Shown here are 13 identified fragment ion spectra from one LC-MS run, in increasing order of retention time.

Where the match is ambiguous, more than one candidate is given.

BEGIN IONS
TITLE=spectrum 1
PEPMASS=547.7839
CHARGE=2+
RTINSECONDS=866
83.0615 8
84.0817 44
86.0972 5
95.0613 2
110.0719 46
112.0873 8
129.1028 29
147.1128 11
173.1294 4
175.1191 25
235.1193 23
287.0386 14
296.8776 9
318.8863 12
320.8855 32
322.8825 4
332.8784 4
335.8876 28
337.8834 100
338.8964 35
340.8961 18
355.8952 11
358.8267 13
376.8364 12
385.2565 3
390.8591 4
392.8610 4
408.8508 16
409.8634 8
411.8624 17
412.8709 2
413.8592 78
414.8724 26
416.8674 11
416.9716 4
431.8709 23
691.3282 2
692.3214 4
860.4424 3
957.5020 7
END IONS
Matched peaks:
mz,ion
110.07,imm. H
175.12,y1
235.12,b2
112.09,imm. R-NH3
957.50,y8
86.10,imm. L/I
385.26,y3
860.44,y7
Plausible peptides:
1. HPSHNHPLR | 98%
Intensity explained: 17%
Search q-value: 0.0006
Residues whose order the peaks leave open: S3-H6, P7-L8

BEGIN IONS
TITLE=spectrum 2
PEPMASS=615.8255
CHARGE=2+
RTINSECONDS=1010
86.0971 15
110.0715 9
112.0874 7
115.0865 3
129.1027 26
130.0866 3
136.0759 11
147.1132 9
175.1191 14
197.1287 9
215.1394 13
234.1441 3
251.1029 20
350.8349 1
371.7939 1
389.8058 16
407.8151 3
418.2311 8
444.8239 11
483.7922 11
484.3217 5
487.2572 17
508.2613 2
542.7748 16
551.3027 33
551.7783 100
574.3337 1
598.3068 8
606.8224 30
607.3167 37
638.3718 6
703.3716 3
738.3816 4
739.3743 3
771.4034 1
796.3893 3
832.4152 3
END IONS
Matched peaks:
mz,ion
607.32,precursor-NH3(2+)
551.30,y9(2+)
606.82,precursor-H2O(2+)
129.10,y1-H2O
542.77,b9(2+)
86.10,imm. L/I
215.14,a2
147.11,y1
418.23,y4
112.09,imm. R-NH3
796.39,b6-NH3
130.09,y1-NH3
832.42,y7
703.37,y6
234.14,y2
574.33,y5
Plausible peptides:
1. ELREERPSSK | 99%
Intensity explained: 45%
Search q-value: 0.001
Residues whose order the peaks leave open: L2-R3, P7-S8

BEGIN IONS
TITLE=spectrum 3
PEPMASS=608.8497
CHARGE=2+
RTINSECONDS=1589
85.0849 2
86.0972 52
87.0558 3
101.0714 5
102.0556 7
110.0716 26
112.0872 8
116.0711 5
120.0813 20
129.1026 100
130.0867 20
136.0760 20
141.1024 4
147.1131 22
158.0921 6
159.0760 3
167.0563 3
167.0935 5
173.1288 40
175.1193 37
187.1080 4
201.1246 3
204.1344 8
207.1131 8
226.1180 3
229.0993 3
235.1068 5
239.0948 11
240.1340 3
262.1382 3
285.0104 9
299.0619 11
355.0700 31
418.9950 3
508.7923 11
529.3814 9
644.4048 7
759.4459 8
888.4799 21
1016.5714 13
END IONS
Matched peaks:
mz,ion
86.10,imm. L/I
173.13,a2
175.12,y1
888.48,y7
1016.57,y8
508.79,y8(2+)
529.38,y4
759.45,y6
112.09,imm. R-NH3
644.40,y5
102.06,imm. E
158.09,y1-NH3
201.12,b2
Plausible peptides:
1. SIKEDDKLIR | 99%
Intensity explained: 39%
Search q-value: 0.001
Residues whose order the peaks leave open: S1-I2, K7-I9

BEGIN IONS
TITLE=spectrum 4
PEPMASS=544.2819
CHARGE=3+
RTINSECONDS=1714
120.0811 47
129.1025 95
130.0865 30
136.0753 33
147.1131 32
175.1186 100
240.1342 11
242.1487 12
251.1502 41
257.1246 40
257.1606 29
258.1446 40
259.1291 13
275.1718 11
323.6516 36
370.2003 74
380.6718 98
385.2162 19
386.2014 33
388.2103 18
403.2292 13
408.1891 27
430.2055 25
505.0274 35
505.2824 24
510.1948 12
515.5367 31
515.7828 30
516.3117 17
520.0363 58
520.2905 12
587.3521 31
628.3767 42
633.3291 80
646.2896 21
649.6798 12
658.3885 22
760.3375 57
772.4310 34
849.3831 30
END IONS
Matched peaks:
mz,ion
380.67,b6(2+)
129.10,y1-H2O
370.20,b3-H2O
760.34,b6
251.15,b2
258.14,y2-NH3
257.12,int QQ
323.65,b5(2+)
772.43,y7
386.20,y3-NH3
147.11,y1
587.35,y5
130.09,y1-NH3
257.16,y2-H2O
430.21,b7(2+)
658.39,y6
646.29,b5
385.22,y3-H2O
388.21,b3
516.31,y4
403.23,y3
259.13,b4(2+)
510.19,int HEEN
242.15,int LQ
275.17,y2
Plausible peptides:
1. HLHEENVNAALQQK | 99%
Intensity explained: 60%
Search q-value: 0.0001
Residues whose order the peaks leave open: H1-L2

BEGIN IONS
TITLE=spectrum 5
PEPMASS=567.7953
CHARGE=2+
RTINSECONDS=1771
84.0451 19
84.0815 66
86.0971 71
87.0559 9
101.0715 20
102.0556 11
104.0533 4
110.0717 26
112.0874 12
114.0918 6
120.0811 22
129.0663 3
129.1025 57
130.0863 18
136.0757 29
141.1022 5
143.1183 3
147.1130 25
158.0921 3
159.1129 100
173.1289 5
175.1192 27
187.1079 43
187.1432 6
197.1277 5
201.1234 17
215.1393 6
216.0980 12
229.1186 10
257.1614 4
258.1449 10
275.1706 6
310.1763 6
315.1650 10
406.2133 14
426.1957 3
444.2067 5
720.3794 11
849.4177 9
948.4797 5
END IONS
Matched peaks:
mz,ion
159.11,a2
84.08,imm. K-NH3
129.10,y1-H2O
187.11,b2
147.11,y1
101.07,imm. Q
84.05,imm. E-H2O
130.09,y1-NH3
406.21,y3
102.06,imm. E
720.38,y6
258.14,y2-NH3
315.17,int SQV
849.42,y7
275.17,y2
444.21,int VESQ
948.48,y8
257.16,y2-H2O
104.05,imm. M
Plausible peptides:
1. SVVESQVMQK | 99%
Intensity explained: 60%
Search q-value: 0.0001
Residues whose order the peaks leave open: S1-V2, S5-V7

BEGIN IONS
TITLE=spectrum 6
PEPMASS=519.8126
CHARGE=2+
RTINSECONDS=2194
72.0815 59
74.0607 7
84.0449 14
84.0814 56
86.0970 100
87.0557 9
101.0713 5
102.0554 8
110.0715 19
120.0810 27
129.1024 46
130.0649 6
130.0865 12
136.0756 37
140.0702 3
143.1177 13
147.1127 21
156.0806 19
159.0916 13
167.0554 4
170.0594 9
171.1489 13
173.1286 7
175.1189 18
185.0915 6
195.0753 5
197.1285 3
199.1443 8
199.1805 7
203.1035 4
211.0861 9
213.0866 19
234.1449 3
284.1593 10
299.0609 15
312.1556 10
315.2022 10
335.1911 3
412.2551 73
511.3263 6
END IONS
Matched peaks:
mz,ion
412.26,y4
72.08,imm. V
84.08,imm. K-NH3
129.10,y1-H2O
147.11,y1
213.09,b2-H2O
84.04,imm. E-H2O
130.09,y1-NH3
315.20,y3
312.16,b3-H2O
102.06,a1
74.06,imm. T
511.33,y5
203.10,a2
Plausible peptides:
1. ETVVVVPPAK | 90%
Intensity explained: 48%
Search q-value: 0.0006
Residues whose order the peaks leave open: E1-V5, P8-A9

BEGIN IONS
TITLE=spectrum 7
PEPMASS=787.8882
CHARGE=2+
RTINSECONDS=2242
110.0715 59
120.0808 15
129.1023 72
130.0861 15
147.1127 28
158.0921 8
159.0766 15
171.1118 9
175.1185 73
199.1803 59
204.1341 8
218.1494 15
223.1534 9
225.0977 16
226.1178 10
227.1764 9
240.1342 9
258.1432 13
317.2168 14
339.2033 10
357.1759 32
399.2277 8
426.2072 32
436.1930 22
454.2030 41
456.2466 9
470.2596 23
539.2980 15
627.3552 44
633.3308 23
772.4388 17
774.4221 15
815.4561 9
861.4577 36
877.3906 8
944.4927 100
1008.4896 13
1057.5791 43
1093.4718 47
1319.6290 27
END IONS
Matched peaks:
mz,ion
944.49,y9-CH4SO
175.12,y1
110.07,imm. H
627.36,y6
1057.58,y10-CH4SO
454.20,b5
861.46,y8
426.21,a5
436.19,b5-H2O
159.08,b2
120.08,imm. F
774.42,y7
1008.49,y9
339.20,int PAAV
240.13,int PAA
158.09,y1-NH3
Plausible peptides:
1. SAASHIM(+15.99)SFPAAVNR | 99%
Intensity explained: 52%
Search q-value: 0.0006
Residues whose order the peaks leave open: S1-A2, A3-H5, P10-N14

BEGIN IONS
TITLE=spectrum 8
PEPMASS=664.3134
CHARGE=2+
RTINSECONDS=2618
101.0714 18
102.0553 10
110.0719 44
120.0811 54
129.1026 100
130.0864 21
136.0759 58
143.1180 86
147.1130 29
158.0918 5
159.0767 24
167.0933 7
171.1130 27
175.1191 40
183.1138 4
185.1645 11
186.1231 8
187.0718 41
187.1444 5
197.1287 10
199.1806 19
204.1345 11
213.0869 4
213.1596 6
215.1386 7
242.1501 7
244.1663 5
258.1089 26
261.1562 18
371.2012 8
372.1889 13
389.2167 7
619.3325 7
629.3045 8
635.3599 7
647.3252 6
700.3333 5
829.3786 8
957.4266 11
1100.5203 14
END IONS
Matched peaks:
mz,ion
110.07,imm. H
187.07,b2
175.12,y1
258.11,b3
159.08,a2
101.07,imm. Q
102.06,imm. E
629.30,y4
829.38,y6
158.09,y1-NH3
700.33,y5
Plausible peptides:
1. DAALQEAHMWR | 99%
Intensity explained: 29%
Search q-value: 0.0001
Residues whose order the peaks leave open: D1-A2, L4-Q5, H8-W10

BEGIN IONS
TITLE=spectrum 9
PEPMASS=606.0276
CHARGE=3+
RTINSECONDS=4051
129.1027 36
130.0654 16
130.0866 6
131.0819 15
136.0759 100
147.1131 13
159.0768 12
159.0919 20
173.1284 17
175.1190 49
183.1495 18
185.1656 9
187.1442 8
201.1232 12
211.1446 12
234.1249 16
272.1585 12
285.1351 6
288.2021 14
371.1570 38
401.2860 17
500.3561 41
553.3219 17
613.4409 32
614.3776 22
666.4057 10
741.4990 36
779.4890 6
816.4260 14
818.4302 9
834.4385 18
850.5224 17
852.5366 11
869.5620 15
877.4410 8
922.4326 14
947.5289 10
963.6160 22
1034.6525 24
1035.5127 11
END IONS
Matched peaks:
mz,ion
136.08,imm. Y
175.12,y1
500.36,y4
741.50,y6
613.44,y5
834.44,b8
183.15,int PL-CO
173.13,int LS-CO
401.29,y3
869.56,y7
288.20,y2
816.43,b8-H2O
211.14,int PL
201.12,int LS
852.54,y7-NH3
947.53,b9
Plausible peptides:
1. KPLSAYSSLQQIVILR | 99%
Intensity explained: 53%
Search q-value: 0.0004
Residues whose order the peaks leave open: K1-S8
Probably co-isolated: SALVQFHALALLHQIR, 3+, precursor 606.36. Ions: b2 159.08, b3 272.16, y4 553.32, y5 666.41, y6 779.49, y7 850.52, y8 963.62, y9 1034.65

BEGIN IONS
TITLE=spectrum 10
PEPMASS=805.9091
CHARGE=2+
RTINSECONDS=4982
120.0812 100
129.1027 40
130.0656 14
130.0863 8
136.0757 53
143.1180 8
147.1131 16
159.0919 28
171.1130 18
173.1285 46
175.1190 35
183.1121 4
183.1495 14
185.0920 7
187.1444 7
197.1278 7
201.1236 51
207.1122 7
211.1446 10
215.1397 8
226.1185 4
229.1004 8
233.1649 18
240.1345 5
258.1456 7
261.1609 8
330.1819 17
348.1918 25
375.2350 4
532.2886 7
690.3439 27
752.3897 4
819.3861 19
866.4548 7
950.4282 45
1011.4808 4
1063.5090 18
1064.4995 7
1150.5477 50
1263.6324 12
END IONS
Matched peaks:
mz,ion
120.08,imm. F
201.12,b2
1150.55,y10
173.13,a2
950.43,y8
175.12,y1
690.34,y6
348.19,b3
819.39,y7
1063.51,y9
233.16,int IF-CO
330.18,b3-H2O
1263.63,y11
261.16,int IF
183.11,b2-H2O
375.24,y3
Plausible peptides:
1. SIFLSIMEGEESLR | 99%
Intensity explained: 62%
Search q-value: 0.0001
Residues whose order the peaks leave open: S1-I2, G9-E11, S12-L13

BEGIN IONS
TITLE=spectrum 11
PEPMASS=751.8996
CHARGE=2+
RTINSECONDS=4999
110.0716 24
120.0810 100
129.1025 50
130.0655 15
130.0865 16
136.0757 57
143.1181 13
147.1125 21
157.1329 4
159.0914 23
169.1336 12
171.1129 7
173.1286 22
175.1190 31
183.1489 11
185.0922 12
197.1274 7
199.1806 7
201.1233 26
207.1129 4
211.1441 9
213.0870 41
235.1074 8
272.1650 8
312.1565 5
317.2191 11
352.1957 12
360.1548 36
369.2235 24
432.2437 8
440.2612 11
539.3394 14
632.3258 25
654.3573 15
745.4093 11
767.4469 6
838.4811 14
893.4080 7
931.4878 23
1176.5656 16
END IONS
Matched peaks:
mz,ion
120.08,imm. F
129.10,y1-H2O
360.15,int PDF
632.33,y6
931.49,y8
159.09,imm. W
147.11,y1
130.09,y1-NH3
169.13,a2
745.41,y7
317.22,y3
432.24,y4
197.13,b2
312.16,b3
Plausible peptides:
1. VPDFIWIAEDGLK | 99%
Intensity explained: 45%
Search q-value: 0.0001
Residues whose order the peaks leave open: V1-P2, F4-I5, A8-E9, G11-L12
Probably co-isolated: VGEGPVAQC(+57.02)ISGFIALDVAPPR, 3+, precursor 751.73. Ions: y1 175.12, y3 369.22, y4 440.26, y6 654.36, y8 838.48

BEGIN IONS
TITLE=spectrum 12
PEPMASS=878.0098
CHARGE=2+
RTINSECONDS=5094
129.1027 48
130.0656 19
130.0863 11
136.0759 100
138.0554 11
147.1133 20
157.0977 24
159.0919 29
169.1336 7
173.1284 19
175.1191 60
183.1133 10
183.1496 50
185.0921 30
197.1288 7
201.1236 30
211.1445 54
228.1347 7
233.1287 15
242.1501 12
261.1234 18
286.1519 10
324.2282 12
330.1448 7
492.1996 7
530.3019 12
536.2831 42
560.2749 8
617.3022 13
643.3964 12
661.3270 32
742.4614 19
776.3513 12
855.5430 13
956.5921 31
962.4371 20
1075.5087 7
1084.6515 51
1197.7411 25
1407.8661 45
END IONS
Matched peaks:
mz,ion
136.08,imm. Y
175.12,y1
211.14,int PL
1084.65,y9
183.15,int PL-CO
1407.87,y12
956.59,y8
185.09,b2
1197.74,y10
157.10,a2
742.46,y6
261.12,int PY
233.13,int PY-CO
855.54,y7
242.15,int IQ
324.23,int PLI
643.40,y5
530.30,y4
228.13,int NI
330.14,b3-H2O
Plausible peptides:
1. SPYPLIQTIVLQNIR | 99%
Intensity explained: 62%
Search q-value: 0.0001
Residues whose order the peaks leave open: S1-P2, P4-L5, Q12-I14

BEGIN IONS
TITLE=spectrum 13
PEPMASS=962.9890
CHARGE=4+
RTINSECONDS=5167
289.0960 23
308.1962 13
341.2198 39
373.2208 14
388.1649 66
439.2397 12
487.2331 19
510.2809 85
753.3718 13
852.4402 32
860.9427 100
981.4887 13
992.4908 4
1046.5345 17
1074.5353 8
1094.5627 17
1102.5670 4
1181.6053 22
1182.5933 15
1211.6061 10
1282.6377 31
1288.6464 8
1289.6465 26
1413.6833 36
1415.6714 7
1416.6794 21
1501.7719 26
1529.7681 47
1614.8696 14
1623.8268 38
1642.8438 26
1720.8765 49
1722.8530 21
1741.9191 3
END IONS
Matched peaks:
mz,ion
860.94,y15(2+)
510.28,y4
388.16,b3
1720.88,y15
341.22,int QVI
1623.83,y14
1413.68,y12
852.44,y7
1282.64,y11
289.10,int C(+57.02)Q
1181.61,y10
1722.85,y31-NH3(2+)
487.23,b4
1094.56,y9
373.22,y3
308.20,int LPP
981.49,y8
753.37,y6
439.24,int PPIM
1074.54,y19(2+)
Plausible peptides:
1. VC(+57.02)QVIGAIVDVRFEDQEGLPPIMTSLEVQDHPTR | 90%
Intensity explained: 74%
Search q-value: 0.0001
Residues whose order the peaks leave open: V1-Q3, I5-D15, Q16-L19, P21-I22, Q29-D30, P32-R34

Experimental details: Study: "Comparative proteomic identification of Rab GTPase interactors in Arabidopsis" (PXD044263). The sample analysed here came from Arabidopsis thaliana. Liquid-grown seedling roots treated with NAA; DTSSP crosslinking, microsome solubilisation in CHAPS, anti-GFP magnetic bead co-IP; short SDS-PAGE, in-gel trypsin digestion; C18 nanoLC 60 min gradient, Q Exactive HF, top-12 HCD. Sample details: strain: Col-0; material: roots; treatment: naphthyl acetic acid; dose: 5 µM; time: 3 days after treatment (17 days growth); medium: 0.3x Murashige and Skoog, 1% sucrose, liquid; extract: anti-GFP co-immunoprecipitation of crosslinked microsomes. The protease here was trypsin.